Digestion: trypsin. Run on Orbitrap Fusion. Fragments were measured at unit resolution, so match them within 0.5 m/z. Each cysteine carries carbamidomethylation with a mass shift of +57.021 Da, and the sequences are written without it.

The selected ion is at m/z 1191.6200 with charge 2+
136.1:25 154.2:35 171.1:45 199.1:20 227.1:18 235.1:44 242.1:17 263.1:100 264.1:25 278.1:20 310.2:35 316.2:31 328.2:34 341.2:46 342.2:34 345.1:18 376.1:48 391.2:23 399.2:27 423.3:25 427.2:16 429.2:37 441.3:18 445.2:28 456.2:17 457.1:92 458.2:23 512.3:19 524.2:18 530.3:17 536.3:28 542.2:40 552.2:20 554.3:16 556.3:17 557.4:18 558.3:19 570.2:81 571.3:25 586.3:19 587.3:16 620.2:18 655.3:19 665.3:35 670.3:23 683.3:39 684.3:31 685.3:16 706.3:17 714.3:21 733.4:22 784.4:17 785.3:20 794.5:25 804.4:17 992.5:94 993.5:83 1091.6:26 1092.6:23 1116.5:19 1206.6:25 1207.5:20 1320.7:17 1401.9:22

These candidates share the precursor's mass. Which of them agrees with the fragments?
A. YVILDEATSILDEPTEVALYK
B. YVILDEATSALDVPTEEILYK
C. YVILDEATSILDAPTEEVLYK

Candidate B. The matched b and y ions number 7 for A, 12 for B and 7 for C.

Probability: 99%
Fragment annotation:
mz,ion
263.1,b2
992.5,y8 or b9
376.1,b3
235.1,a2
665.3,y5
310.2,y2
536.3,y4
1091.6,y9
1206.6,y10
423.3,y3
794.5,y6
733.4,b6
1207.5,y10+i
586.3,b5-H2O
804.4,b7